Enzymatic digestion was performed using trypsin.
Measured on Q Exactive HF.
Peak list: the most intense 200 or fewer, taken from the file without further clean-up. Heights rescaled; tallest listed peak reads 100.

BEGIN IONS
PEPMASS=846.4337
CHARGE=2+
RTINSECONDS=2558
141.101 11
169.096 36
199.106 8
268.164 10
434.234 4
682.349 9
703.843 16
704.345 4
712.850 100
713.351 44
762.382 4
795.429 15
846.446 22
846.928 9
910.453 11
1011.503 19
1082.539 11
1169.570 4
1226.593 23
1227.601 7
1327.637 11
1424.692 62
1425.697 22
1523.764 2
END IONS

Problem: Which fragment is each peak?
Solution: 434.234 -> y4, 682.349 -> y6, 795.429 -> y7, 910.453 -> y8, 1011.503 -> y9, 1082.539 -> y10, 1169.570 -> y11, 1226.593 -> y12, 1327.637 -> y13, 1424.692 -> y14, 712.850 -> y14²⁺, 1523.764 -> y15, 762.382 -> y15²⁺, 169.096 -> b2, 268.164 -> b3, 703.843 -> y14-H2O²⁺, 141.101 -> a2, 199.106 -> int. PT, 704.345 -> y14-H2O²⁺ 13C, 713.351 -> y14²⁺ 13C, 1227.601 -> y12 13C, 1425.697 -> y14 13C

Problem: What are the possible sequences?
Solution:
#1 APVPTGSATDLTFTASR [0.99]

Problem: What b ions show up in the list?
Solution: b2 and b3.

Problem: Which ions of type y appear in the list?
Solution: y4, y6, y7, y8, y9, y10, y11, y12, y13, y14 and y15.

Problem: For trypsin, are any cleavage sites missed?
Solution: It has none.

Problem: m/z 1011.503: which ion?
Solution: The ion at m/z 1011.503 is y9, corresponding to the last 9 residues (TDLTFTASR), charge 1+.